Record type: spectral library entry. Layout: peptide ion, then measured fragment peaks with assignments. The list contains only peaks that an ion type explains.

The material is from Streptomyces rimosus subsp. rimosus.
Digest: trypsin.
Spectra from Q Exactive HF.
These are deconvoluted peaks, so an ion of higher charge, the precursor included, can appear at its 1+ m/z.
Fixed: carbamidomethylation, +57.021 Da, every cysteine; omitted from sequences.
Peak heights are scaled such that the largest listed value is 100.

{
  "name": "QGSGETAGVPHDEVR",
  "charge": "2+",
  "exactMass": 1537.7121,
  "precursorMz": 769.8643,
  "mz": [110.0709, 112.0867, 158.0912, 169.0599, 175.1193, 186.0858, 187.0707, 255.1073, 274.1031, 274.1851, 313.1126, 403.2250, 441.1680, 442.1550, 518.2491, 543.2045, 655.3091, 671.2545, 735.3334, 752.3669, 760.8528, 908.4567, 979.5041, 1080.5149, 1266.5944],
  "i": [5, 2, 4, 2, 13, 6, 2, 3, 3, 7, 5, 6, 2, 3, 3, 4, 2, 5, 4, 100, 13, 24, 12, 7, 4],
  "assignment": ["imm H", "imm R-NH3", "a2+", "b2-NH3+", "y1+", "b2+", "int GE", "b3-H2O+", "int SGE", "y2+", "b4-NH3+", "y3+", "b5-H2O+", "b5-NH3+", "y4+", "b6-NH3+", "y5+", "b8-NH3+", "y6-NH3+", "y6+", "prec-H2O++", "y8+", "y9+", "y10+", "y12+"]
}
P(correct): 99%

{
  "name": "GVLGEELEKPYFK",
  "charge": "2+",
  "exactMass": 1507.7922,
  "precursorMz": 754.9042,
  "mz": [120.0813, 129.1027, 130.0868, 136.0761, 147.1131, 157.0977, 270.1822, 294.1820, 298.1042, 300.1553, 316.1147, 429.1971, 554.2993, 682.3981, 811.4368, 924.5226, 1053.5623, 1239.6278, 1352.7115],
  "i": [26, 100, 19, 16, 32, 31, 13, 41, 31, 35, 48, 11, 79, 23, 18, 18, 23, 85, 45],
  "assignment": ["imm F", "a2+", "y1-NH3+", "imm Y", "y1+", "b2+", "b3+", "y2+", "int GEE-H2O", "int LGE", "int GEE", "int LGEE", "y4+", "y5+", "y6+", "y7+", "y8+", "y10+", "y11+"]
}
P(correct): 99%

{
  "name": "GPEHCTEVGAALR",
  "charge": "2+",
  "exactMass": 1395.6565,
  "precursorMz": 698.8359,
  "mz": [110.0720, 112.0874, 127.0873, 155.0820, 158.0931, 175.1195, 227.1026, 249.0995, 256.1296, 267.1089, 284.1266, 298.0973, 393.1891, 421.1832, 487.3012, 548.2744, 553.2197, 581.2167, 586.3683, 612.7909, 670.3261, 715.4097, 811.3142, 816.4574, 976.4915, 1038.4261, 1109.4730, 1113.5507, 1242.5890],
  "i": [53, 7, 22, 21, 6, 39, 3, 6, 4, 14, 6, 11, 16, 12, 19, 3, 4, 9, 20, 4, 5, 13, 4, 50, 82, 3, 3, 100, 14],
  "assignment": ["imm H", "imm R-NH3", "a2+", "b2+", "y1-NH3+", "y1+", "int PE", "int EH-H2O", "a3+", "int EH", "b3+", "int HC", "a4+", "b4+", "y5+", "y10-H2O++", "a5+", "b5+", "y6+", "y11-H2O++", "y12++", "y7+", "b7+", "y8+", "y9+", "b10+", "b11+", "y10+", "y11+"]
}
P(correct): 99%

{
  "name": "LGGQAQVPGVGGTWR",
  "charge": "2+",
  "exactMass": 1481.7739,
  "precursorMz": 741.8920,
  "mz": [143.1188, 171.1136, 175.1196, 186.0882, 200.1039, 228.1345, 243.1100, 299.1730, 314.1471, 356.1938, 382.2100, 399.2356, 410.2074, 427.2309, 538.2626, 555.2896, 576.2906, 637.3330, 654.3582, 732.3818, 812.4086, 829.4335, 928.5023, 1039.5356, 1056.5616, 1127.5991],
  "i": [5, 8, 3, 3, 3, 2, 6, 3, 5, 6, 4, 1, 1, 4, 4, 4, 7, 2, 3, 4, 4, 100, 18, 3, 12, 13],
  "assignment": ["a2+", "b2+", "y1+", "int GQ", "int QA", "b3+", "int GGQ", "int AQV", "int GGQA", "b4+", "int QVPG", "a5+", "b5-NH3+", "b5+", "b6-NH3+", "b6+", "y5+", "b7-NH3+", "b7+", "y7+", "y8-NH3+", "y8+", "y9+", "y10-NH3+", "y10+", "y11+"]
}
P(correct): 99%

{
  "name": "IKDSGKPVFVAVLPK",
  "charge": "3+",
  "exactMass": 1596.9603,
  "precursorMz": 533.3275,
  "mz": [120.0815, 129.1029, 147.1131, 226.1556, 242.1870, 244.1663, 357.2082, 357.2499, 485.3021, 527.3530, 621.3578, 726.4268],
  "i": [8, 100, 6, 8, 3, 39, 2, 6, 2, 6, 2, 2],
  "assignment": ["imm F", "y1-H2O+", "y1+", "y2-H2O+", "b2+", "y2+", "b3+", "y3+", "y9++", "y5+", "b12++", "b7+"]
}
P(correct): 99%